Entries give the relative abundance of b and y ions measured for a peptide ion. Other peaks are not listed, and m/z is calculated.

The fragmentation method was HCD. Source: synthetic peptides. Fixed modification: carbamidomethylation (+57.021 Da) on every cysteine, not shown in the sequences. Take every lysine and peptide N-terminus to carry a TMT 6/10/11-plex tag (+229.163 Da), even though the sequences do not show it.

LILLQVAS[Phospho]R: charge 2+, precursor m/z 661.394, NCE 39
175.1190 33 y1
343.2543 100 b1
456.3383 63 b2
569.4224 86 b3
682.5065 61 b4
810.5651 68 b5
909.6335 17 b6

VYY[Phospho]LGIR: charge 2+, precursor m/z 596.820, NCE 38
175.1190 100 y1
288.2030 12 y2
329.2386 35 b1
345.2245 10 y3
458.3085 6 y4
492.3019 26 b2
701.3382 5 y5
735.3316 29 b3
848.4156 16 b4
864.4016 22 y6
905.4371 48 b5
1018.5212 18 b6

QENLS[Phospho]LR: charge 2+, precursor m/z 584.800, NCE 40
175.1190 100 y1
288.2030 26 y2
487.2714 32 b2
601.3143 45 b3
714.3984 18 b4

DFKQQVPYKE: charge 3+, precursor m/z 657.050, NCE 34
345.1971 22 b1
383.2209 8 y4++
425.2654 9 b3++
489.2946 25 b4++
492.2656 4 b2
505.3183 15 y2
553.3240 100 b5++
602.8582 42 b6++
668.3817 8 y3
732.9162 2 b8++
739.4426 2 y8++
765.4344 58 y4
812.9768 6 y9++
849.5234 2 b3
864.5028 6 y5
977.5820 2 b4
992.5614 1 y6
1105.6406 5 b5
1120.6200 1 y7
1204.7090 4 b6

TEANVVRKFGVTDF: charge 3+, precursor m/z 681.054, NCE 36
166.0863 33 y1
281.1132 33 y2
331.2179 33 b1
460.2605 67 b2
645.3405 100 b4
744.4089 67 b5